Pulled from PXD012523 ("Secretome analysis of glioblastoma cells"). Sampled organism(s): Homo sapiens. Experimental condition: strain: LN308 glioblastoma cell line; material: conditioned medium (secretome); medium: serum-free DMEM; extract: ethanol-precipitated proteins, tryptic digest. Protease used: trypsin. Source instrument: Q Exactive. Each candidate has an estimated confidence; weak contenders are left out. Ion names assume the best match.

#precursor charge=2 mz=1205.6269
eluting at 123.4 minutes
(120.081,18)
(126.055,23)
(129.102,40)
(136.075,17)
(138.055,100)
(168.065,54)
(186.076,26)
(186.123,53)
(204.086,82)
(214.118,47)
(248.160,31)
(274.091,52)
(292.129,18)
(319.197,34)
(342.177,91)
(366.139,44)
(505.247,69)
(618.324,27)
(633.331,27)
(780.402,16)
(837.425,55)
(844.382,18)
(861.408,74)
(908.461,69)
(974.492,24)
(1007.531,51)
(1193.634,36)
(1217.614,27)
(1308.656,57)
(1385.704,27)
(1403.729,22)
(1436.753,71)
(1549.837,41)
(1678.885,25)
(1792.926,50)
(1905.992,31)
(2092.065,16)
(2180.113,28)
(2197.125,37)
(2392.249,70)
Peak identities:
| m/z | ion |
|---|---|
| 248.160 | y2 |
| 319.197 | y3 |
| 633.331 | y5 |
| 780.402 | y6 |
| 837.425 | y7 |
| 908.461 | y8 |
| 1007.531 | y9 |
| 1193.634 | y11 |
| 1308.656 | y12 |
| 1436.753 | y13 |
| 1549.837 | y14 |
| 1678.885 | y15 |
| 1792.926 | y16 |
| 2197.125 | y19 |
| 214.118 | b2 |
| 342.177 | b3 |
| 618.324 | b5 |
| 861.408 | b7 |
| 974.492 | b8 |
| 1217.614 | b10 |
| 2092.065 | b18 |
| 129.102 | y1-H2O |
| 2180.113 | y19-NH3 |
| 844.382 | b7-NH3 |
| 1385.704 | b12-H2O |
| 186.123 | a2 |
| 292.129 | int. QY |
| 120.081 | imm(F) |
| 136.075 | imm(Y) |
Possible peptides:
  (cam)-GVQYLNEIKDSVVAGFQWATK: 70%
Neutral mass: 2409.239 Da